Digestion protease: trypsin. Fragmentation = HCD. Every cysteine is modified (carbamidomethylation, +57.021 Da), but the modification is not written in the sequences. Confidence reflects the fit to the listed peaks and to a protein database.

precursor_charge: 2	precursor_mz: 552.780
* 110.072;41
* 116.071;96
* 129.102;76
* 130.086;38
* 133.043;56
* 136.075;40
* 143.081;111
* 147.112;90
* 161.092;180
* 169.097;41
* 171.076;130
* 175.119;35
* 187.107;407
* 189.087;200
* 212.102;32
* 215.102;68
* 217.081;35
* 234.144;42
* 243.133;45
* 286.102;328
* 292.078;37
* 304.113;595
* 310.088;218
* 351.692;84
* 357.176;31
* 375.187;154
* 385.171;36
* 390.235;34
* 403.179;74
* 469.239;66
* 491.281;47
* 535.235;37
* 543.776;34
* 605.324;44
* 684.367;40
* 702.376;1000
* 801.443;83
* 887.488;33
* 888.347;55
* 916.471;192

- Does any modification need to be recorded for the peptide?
  No, nothing to report.

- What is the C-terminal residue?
  K, lysine.

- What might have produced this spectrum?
  STDVPNTGVSK
Conf.: very strong
Alternative assignments: n/a

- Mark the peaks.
  147.112,y1
234.144,y2
390.235,y4
491.281,y5
605.324,y6
702.376,y7
351.692,y7²⁺
801.443,y8
916.471,y9
189.087,b2
304.113,b3
403.179,b4
129.102,y1-H2O
130.086,y1-NH3
684.367,y7-H2O
171.076,b2-H2O
286.102,b3-H2O
385.171,b4-H2O
161.092,a2
375.187,a4
543.776,prec-H2O²⁺
169.097,internal-VS-H2O
187.107,internal-VS
212.102,internal-PN
215.102,internal-DV
217.081,internal-TD
469.239,internal-PNTGV